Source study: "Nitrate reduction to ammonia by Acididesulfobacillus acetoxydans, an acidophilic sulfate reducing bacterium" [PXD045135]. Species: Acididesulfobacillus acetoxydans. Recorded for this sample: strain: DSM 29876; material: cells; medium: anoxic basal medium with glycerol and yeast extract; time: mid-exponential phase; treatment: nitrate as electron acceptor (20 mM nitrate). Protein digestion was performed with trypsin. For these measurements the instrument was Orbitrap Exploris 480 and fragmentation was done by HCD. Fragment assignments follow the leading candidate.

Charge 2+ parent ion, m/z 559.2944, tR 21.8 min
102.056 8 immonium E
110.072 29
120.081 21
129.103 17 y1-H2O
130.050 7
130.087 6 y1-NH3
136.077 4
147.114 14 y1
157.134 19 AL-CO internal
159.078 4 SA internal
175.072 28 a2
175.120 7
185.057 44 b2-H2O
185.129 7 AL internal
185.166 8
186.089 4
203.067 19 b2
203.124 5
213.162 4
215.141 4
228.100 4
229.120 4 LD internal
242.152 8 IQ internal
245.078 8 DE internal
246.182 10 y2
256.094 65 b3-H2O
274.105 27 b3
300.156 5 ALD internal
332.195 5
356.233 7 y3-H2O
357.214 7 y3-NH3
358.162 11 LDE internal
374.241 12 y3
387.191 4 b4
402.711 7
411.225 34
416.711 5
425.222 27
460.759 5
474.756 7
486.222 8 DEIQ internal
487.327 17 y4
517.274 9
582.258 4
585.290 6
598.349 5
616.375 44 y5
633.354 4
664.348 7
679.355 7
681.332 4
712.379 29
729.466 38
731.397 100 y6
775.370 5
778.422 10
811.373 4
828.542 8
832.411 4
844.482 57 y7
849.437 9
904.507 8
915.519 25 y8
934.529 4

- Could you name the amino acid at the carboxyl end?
  K = lysine.

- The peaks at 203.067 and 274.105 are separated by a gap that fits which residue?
  Gap 71.038: alanine (A), residue mass 71.037.

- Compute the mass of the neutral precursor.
  Using (m/z − 1.00728) × 2, the mass is 1116.574 Da.

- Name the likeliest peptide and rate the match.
  DSALDEIQVK [99%]

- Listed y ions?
  y1, y2, y3, y4, y5, y6, y7 and y8.